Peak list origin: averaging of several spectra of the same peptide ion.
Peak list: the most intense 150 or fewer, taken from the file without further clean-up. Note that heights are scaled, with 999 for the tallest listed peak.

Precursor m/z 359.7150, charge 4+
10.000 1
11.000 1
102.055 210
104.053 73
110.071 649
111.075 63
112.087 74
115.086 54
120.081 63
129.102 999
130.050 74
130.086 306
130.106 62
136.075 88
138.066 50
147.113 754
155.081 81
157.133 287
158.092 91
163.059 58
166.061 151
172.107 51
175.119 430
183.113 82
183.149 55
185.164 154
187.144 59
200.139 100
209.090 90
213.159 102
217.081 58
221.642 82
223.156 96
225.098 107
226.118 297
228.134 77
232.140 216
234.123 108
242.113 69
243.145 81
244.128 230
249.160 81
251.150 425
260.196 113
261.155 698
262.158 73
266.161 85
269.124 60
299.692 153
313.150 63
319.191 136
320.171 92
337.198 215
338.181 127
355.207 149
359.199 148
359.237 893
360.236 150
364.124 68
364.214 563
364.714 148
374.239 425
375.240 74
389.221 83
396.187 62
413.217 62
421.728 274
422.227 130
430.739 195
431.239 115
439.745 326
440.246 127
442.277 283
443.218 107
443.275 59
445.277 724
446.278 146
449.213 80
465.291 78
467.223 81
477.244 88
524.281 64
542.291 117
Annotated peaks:
147.113  y1
261.155  y2
374.239  y3
445.277  y4
200.139  b2
337.198  b3
465.291  b4
389.221  b8 2+
439.745  b9 2+
129.102  y1-H2O
130.086  y1-NH3
243.145  y2-H2O
244.128  y2-NH3
183.113  b2-NH3
319.191  b3-H2O
320.171  b3-NH3
430.739  b9-H2O 2+
155.081  internal PG
228.134  internal LN
242.113  internal PGS
266.161  internal HK
313.150  internal PGSA
110.071  imm. H
111.075  imm. H iso1
130.106  y1-H2O iso1
262.158  y2 iso1
375.240  y3 iso1
431.239  b9-H2O 2+ iso1
440.246  b9 2+ iso1
446.278  y4 iso1
First choice: KAHKPGSATIALNK - 0.99
Mods: none
Formula: C63H110N20O18
Monoisotopic mass: 1434.8307 Da
From protein: SsrA-binding protein (smpB, P0A832)
Location: 5-18

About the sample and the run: Species: Escherichia coli. Fragmentation = HCD.